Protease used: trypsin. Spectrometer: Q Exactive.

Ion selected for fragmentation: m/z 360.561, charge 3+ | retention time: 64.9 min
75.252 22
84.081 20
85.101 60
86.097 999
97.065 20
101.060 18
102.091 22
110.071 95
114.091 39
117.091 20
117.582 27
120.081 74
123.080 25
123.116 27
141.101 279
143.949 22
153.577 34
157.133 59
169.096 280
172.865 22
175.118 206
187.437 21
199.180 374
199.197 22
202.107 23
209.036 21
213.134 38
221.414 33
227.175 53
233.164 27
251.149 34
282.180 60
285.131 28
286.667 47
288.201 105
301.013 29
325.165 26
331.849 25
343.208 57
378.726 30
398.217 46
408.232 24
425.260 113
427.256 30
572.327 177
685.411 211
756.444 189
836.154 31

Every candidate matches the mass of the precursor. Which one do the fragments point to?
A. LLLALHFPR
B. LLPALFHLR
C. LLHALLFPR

Candidate B. The number of matched b and y ions is 3 for A, 12 for B and 3 for C.

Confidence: 0.99
Identified fragments: imm(L/I) = 86.10; imm(H) = 110.07; imm(F) = 120.08; internal PA-28 = 141.10; internal PA = 169.10; y1 = 175.12; a2 = 199.18; y3^2 = 213.13; b2 = 227.18; internal HL = 251.15; internal LPA = 282.18; internal FH = 285.13; y4^2 = 286.67; y2 = 288.20; y5^2 = 343.21; y6^2 = 378.73; internal LFH = 398.22; y3-17 = 408.23; y3 = 425.26; y7^2 = 427.26; y4 = 572.33; y5 = 685.41; y6 = 756.44